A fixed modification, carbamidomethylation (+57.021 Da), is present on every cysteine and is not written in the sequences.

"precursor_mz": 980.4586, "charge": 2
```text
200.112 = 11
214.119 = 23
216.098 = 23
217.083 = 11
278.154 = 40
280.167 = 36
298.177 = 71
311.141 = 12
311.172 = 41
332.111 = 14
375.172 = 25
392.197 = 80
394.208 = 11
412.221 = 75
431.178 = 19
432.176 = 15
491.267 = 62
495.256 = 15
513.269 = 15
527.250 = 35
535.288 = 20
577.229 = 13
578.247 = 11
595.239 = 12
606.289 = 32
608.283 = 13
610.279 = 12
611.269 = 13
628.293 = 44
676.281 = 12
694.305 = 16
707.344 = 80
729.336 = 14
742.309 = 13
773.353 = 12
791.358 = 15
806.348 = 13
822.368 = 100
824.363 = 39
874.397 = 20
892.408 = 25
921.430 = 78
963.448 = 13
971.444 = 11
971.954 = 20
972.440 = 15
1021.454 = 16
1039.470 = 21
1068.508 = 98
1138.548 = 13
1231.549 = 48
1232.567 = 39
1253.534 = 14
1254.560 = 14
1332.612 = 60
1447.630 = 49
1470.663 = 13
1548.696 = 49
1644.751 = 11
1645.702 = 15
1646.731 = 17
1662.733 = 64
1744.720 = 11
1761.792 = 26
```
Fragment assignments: 822.37 y7, 1068.51 y9, 392.20 y3, 707.34 y6, 921.43 y8, 412.22 b4, 298.18 b3, 1662.73 y14, 491.27 y4, 1332.61 y11, 1548.70 y13, 1447.63 y12, 1231.55 y10, 628.29 b6, 311.17 internal PVN, 278.15 y2, 280.17 b3-18, 527.25 internal PVNTD, 606.29 y5, 1761.79 y15, 375.17 y3-17, 892.41 b8, 214.12 internal VN, 216.10 internal NT, 1039.47 b9, 874.40 b8-18, 971.95 precursor-17(2+), 431.18 internal VDTD, 1021.45 b9-18, 432.18 internal NTDT, 495.26 b5-18, 1645.70 y14-17, 513.27 b5, 729.34 b7, 332.11 internal DTD, 1138.55 b10, 611.27 b6-17, 610.28 b6-18, 311.14 internal YF, 217.08 internal TD, 971.44 precursor-18(2+), 1644.75 y14-18, 394.21 b4-18
Interpretation: TPVNTDTYFVDTDVNMK
Posterior probability: 98%
Modifications: none | Molecular formula: C85H130N20O31S | Precursor mass error: +4.8 ppm | Share of listed intensity explained: 82% | Taxon: Galleria mellonella | Observed mass: 1958.903 Da | Order taken from the database: T1-P2, M16-K17

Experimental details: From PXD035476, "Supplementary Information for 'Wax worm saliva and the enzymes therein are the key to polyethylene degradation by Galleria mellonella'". Species sampled: Galleria mellonella. Recorded for this sample: material: saliva; time: larva; medium: beeswax. Enzyme: trypsin. Note that the instrument was Q Exactive HF.